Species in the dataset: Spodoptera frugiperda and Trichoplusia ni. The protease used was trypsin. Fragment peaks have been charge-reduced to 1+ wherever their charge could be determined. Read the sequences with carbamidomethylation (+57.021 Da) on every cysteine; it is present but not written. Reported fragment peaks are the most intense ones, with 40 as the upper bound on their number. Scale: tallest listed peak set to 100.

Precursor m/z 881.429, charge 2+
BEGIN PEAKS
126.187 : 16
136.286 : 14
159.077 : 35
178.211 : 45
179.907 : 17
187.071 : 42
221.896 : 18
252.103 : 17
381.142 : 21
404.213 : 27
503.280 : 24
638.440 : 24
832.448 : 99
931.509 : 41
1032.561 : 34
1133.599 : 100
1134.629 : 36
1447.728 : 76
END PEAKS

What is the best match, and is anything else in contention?
DAQGQETTVSIEVAGEK - very high, 99%

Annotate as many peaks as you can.
159.08 is a2 | 187.07 is b2 | 404.21 is y4 | 503.28 is y5 | 832.45 is y8 | 931.51 is y9 | 1032.56 is y10 | 1133.60 is y11 | 1447.73 is y14

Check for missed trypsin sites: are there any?
No missed cleavages.

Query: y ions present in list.
y4, y5, y8, y9, y10, y11 and y14.